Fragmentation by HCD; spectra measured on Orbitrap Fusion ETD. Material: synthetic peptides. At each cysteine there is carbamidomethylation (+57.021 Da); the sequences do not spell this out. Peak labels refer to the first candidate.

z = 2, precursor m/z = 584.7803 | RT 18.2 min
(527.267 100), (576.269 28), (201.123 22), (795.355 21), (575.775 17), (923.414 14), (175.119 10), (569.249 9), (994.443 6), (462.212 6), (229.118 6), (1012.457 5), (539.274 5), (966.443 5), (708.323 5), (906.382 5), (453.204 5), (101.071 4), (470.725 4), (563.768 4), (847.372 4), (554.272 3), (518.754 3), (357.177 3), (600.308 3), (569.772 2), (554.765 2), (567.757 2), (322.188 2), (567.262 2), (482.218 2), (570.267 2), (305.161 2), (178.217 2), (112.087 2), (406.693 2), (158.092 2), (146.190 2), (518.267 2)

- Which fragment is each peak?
  y1 +R: 175.12
y2 +F: 322.19
y3 +C: 482.22
y4 +S: 569.25
y6++ +SR: 406.69
y7++ +Q: 470.73
y8++ +L: 527.27
b2 +DL: 229.12
b3 +Q: 357.18
b5 +SR: 600.31
b7 +SC: 847.37
b8 +F: 994.44
y1-NH3: 158.09
y2-NH3: 305.16
y5-NH3: 708.32
y6-NH3: 795.36
y7-NH3: 923.41
y7-NH3++: 462.21
y8-NH3++: 518.75
a2: 201.12
a8: 966.44
parent-H2O++: 575.78
parent-NH3++: 576.27
immonium Q: 101.07
immonium R-NH3: 112.09

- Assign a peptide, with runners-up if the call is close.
  DLQSRSCFR
Reliability: 99%

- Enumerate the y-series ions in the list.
  y1, y2, y3, y4, y6, y7 and y8.